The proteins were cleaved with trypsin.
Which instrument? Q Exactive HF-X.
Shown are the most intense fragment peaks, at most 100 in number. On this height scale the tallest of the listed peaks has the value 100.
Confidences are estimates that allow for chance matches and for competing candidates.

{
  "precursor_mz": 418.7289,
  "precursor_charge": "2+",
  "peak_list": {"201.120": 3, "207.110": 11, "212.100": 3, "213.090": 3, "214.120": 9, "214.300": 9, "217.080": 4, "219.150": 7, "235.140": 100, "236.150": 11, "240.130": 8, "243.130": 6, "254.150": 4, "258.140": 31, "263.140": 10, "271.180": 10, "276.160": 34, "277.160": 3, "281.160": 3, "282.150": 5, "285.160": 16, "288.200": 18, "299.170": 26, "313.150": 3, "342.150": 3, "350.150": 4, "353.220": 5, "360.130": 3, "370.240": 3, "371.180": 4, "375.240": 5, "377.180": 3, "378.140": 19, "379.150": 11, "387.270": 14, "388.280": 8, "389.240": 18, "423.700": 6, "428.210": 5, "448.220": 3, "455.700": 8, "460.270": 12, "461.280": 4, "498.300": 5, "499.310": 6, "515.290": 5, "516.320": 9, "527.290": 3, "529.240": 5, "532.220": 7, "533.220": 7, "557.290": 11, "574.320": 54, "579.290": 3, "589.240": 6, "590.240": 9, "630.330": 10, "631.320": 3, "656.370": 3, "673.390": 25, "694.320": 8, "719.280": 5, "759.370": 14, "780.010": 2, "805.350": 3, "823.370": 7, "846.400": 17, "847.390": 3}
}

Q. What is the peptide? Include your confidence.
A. YVNAIEK (95%)

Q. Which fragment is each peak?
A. 214.120 int. VN | 263.140 b2+ | 276.160 y2+ | 299.170 int. NAI | 377.180 b3+ | 389.240 y3+ | 448.220 b4+ | 557.290 y5-NH3+ | 574.320 y5+ | 656.370 y6-NH3+ | 673.390 y6+